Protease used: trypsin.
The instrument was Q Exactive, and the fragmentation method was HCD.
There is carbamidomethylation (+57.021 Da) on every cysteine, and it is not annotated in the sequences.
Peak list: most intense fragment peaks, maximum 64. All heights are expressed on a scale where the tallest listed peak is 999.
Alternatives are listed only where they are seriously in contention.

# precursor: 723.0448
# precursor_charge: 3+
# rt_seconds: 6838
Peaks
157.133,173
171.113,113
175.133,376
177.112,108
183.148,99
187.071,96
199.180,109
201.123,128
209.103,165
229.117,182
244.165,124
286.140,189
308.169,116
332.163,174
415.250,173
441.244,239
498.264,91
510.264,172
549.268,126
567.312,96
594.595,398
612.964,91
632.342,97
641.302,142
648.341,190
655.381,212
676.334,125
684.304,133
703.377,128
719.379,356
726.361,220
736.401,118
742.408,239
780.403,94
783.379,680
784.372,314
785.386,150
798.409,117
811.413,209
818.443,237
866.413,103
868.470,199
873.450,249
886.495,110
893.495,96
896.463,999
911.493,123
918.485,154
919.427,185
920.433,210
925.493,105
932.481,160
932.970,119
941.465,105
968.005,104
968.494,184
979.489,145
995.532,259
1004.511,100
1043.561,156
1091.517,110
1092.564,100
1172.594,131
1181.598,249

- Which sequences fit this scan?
  VIHDNFGIVEGLMTTVHAIT - 0.99

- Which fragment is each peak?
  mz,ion
286.140,VEG internal
441.244,y4
498.264,b9++
726.361,b6
742.408,y7
783.379,b7
868.470,a8
873.450,y8
896.463,b8
932.481,b17++
968.005,b18++
995.532,b9
1043.561,y10
1172.594,y11
1181.598,b11

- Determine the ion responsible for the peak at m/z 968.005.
  m/z 968.005 is assigned as b18++, that is, the first 18 residues (VIHDNFGIVEGLMTTVHA), charge 2+.

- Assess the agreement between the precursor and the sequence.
  Computed m/z 723.0454, giving -0.8 ppm error.